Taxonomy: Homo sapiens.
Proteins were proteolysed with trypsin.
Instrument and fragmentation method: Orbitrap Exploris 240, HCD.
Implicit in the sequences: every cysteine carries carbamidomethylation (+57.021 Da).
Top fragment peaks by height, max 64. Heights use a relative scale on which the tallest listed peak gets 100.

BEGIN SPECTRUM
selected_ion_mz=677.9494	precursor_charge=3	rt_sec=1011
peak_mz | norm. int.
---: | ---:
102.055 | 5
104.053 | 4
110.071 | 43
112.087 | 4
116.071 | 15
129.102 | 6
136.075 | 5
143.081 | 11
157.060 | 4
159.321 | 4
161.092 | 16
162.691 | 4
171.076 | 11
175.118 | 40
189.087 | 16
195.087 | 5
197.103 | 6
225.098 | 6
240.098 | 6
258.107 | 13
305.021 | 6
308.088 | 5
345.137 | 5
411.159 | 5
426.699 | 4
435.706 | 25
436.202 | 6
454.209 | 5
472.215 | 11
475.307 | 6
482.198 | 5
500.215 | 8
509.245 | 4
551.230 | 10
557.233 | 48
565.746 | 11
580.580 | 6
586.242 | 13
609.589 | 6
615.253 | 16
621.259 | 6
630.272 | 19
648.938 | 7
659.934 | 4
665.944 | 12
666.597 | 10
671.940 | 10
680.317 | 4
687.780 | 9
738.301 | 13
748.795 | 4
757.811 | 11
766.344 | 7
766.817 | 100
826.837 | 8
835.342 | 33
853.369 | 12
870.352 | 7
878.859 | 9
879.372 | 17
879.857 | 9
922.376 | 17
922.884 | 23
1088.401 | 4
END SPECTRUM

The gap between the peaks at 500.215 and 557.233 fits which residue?
The spacing of 57.018 matches glycine (G), whose residue mass is 57.021.

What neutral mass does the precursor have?
2030.826 Da. Working: subtract the proton mass 1.00728 from the m/z, then multiply by 3.

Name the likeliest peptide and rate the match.
STSSHGTDEMESSSYRDR [99%]

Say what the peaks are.
immonium E at 102.055; immonium M at 104.053; immonium H at 110.071; immonium R-NH3 at 112.087; immonium Y at 136.075; a_2 at 161.092; b_2-H2O at 171.076; y_1 at 175.118; b_2 at 189.087; internal HG at 195.087; internal SH-CO at 197.103; internal SH at 225.098; b_3-H2O at 258.107; b_4-H2O at 345.137; internal HGTD at 411.159; y_7-H2O²⁺ at 426.699; y_7²⁺ at 435.706; a_5 at 472.215; b_5-H2O at 482.198; b_5 at 500.215; b_6 at 557.233; y_9²⁺ at 565.746; y_15³⁺ at 586.242; y_16³⁺ at 615.253; y_10-H2O²⁺ at 621.259; y_10²⁺ at 630.272; y_17³⁺ at 648.938; parent-H2O³⁺ at 671.940; y_11²⁺ at 687.780; y_12²⁺ at 738.301; y_13-H2O²⁺ at 757.811; y_6-NH3 at 766.344; y_13²⁺ at 766.817; y_14-NH3²⁺ at 826.837; y_14²⁺ at 835.342; y_7-NH3 at 853.369; y_15-NH3²⁺ at 870.352; y_15²⁺ at 878.859; y_16²⁺ at 922.376; y_16²⁺+i at 922.884